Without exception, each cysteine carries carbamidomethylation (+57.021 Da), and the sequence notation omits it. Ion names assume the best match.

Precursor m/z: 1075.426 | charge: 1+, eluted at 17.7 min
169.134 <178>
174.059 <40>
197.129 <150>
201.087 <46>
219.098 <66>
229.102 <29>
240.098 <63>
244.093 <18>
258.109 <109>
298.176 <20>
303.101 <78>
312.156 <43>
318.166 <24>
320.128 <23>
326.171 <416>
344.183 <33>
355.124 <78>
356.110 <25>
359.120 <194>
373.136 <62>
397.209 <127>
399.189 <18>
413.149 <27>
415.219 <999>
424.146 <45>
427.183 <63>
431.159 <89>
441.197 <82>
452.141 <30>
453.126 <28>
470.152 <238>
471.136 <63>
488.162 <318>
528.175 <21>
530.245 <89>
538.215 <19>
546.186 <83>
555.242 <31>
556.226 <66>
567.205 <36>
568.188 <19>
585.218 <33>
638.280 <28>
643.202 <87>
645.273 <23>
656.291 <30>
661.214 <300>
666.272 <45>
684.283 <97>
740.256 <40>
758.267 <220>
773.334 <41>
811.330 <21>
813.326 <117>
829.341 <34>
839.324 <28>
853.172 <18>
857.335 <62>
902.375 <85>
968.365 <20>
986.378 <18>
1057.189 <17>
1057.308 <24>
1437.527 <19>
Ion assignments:
* 219.098 = y2
* 318.166 = y3
* 415.219 = y4
* 530.245 = y5
* 645.273 = y6
* 773.334 = y7
* 902.375 = y8
* 174.059 = b1
* 303.101 = b2
* 431.159 = b3
* 546.186 = b4
* 661.214 = b5
* 758.267 = b6
* 857.335 = b7
* 986.378 = b8
* 201.087 = y2-H2O
* 397.209 = y4-H2O
* 528.175 = b4-H2O
* 643.202 = b5-H2O
* 740.256 = b6-H2O
* 839.324 = b7-H2O
* 968.365 = b8-H2O
* 829.341 = a7
* 169.134 = int(PV-CO)
* 197.129 = int(PV)
* 240.098 = int(EQ-H2O)
* 244.093 = int(QD)
* 258.109 = int(EQ)
* 312.156 = int(DPV)
* 326.171 = int(PVE)
* 355.124 = int(EQD-H2O)
* 359.120 = int(QDD)
* 373.136 = int(EQD)
* 427.183 = int(DDPV)
* 441.197 = int(DPVE)
* 488.162 = int(EQDD)
ID: [+42.0106]-MEQDDPVEA
Reliability: 99%
Modifications: acetylation on the N-terminus
Elemental formula: C43H66N10O20S
Theoretical neutral mass: 1074.4176 Da
Intensity explained: 79%
Bonds covered: 8 of 8
From protein: Adenine nucleotide translocase lysine N-methyltransferase (ANTKMT, Q9BQD7)
Stretches of unproven order: none

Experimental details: This one is from Homo sapiens. Recorded for this sample: strain: A375; material: melanoma cells; extract: MHC class I immunopeptides (mild acid elution); method: Orbitrap Astral, data dependent acquisition. No protease was used to prepare these peptides. The data were collected using HCD fragmentation.